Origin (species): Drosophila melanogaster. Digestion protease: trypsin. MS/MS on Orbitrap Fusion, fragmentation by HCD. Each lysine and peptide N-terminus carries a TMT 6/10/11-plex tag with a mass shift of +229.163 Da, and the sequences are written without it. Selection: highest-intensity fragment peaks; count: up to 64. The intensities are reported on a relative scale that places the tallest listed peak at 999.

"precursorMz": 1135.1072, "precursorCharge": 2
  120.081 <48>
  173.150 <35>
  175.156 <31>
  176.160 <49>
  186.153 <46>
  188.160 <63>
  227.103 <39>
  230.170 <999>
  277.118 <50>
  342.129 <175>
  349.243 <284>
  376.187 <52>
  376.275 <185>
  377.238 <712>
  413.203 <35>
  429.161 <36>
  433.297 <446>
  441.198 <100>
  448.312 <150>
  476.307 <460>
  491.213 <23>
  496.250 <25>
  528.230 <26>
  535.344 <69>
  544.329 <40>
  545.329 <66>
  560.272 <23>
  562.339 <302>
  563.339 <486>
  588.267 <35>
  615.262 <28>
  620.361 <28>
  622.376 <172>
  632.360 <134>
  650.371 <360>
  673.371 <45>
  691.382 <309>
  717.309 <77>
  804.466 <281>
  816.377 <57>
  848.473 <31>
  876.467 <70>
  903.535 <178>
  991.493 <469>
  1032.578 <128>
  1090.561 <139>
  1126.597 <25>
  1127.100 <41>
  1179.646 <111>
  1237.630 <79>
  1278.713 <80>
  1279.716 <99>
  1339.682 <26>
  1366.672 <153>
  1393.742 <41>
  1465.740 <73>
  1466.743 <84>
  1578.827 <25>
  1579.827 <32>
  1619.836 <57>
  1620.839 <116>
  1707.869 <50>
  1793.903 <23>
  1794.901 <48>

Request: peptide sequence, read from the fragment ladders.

Precursor m/z 1135.1072 at 2+ works out to 2268.200 Da neutral mass.

y-ion ladder, read starting at the C-terminus, from H2O plus a proton (19.018):
y1 376.275: +357.257 = K(+229.16)
y2 433.297: +57.022 = G
y3 562.339: +129.042 = E
y4 691.382: +129.043 = E
y5 804.466: +113.084 = L/I
y6 903.535: +99.069 = V
y7 1032.578: +129.043 = E
y8 1179.646: +147.068 = F
y9 1278.713: +99.067 = V
y10 1393.742: +115.029 = D
y12 1619.836: +226.094 = a gap that could be E + P
y14 1793.903: +174.067 = maybe S + S
From: last y ion; to: whole peptide (MH+); difference: 475.30 = a gap that could be F + V, after taking off the terminal +229.16

b fragments, read from the N-terminus, starting with one proton (1.007):
b1 377.238: +376.231 = F with the terminal +229.16
b2 476.307: +99.069 = V
b3 563.339: +87.032 = S
b4 650.371: +87.032 = S
b6 876.467: +226.096 = a gap that could be E + P
b7 991.493: +115.026 = D
b8 1090.561: +99.068 = V
b9 1237.630: +147.069 = F
b10 1366.672: +129.042 = E
b11 1465.740: +99.068 = V
b12 1578.827: +113.087 = L/I
b13 1707.869: +129.042 = E
Mass difference, last b ion to MH+ minus H2O: 543.33 = a gap that could be K(+229.16) + W

Reading, N- to C-terminus: FVSS(226.096 Da)DVFEVLEEGK (unresolved stretches are given as masses). I and L are not distinguished.

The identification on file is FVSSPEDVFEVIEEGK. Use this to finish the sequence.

PE weighs 226.095, for the gap of 226.096.
The whole peptide comes to 2268.193 Da, against 2268.200 measured.

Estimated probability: 0.99
Marked peaks:
m/z 376.275: y_1
m/z 433.297: y_2
m/z 562.339: y_3
m/z 691.382: y_4
m/z 804.466: y_5
m/z 903.535: y_6
m/z 1032.578: y_7
m/z 1179.646: y_8
m/z 1278.713: y_9
m/z 1393.742: y_10
m/z 1619.836: y_12
m/z 1793.903: y_14
m/z 377.238: b_1
m/z 476.307: b_2
m/z 563.339: b_3
m/z 650.371: b_4
m/z 876.467: b_6
m/z 991.493: b_7
m/z 1090.561: b_8
m/z 1237.630: b_9
m/z 1366.672: b_10
m/z 1465.740: b_11
m/z 1578.827: b_12
m/z 1707.869: b_13
m/z 544.329: y_3-18
m/z 673.371: y_4-18
m/z 545.329: b_3-18
m/z 632.360: b_4-18
m/z 349.243: a_1
m/z 448.312: a_2
m/z 535.344: a_3
m/z 622.376: a_4
m/z 848.473: a_6
m/z 1126.597: prec-17^2
m/z 227.103: internal PE
m/z 277.118: internal FE
m/z 342.129: internal PED
m/z 376.187: internal VFE
m/z 429.161: internal SPED
m/z 441.198: internal PEDV
m/z 491.213: internal EDVF
m/z 588.267: internal PEDVF
m/z 717.309: internal PEDVFE
m/z 120.081: Imm-F
m/z 230.170: intact tag
m/z 1127.100: prec-17^2 isotope
m/z 1279.716: y_9 isotope
m/z 1466.743: b_11 isotope
m/z 1579.827: b_12 isotope
m/z 1794.901: y_14 isotope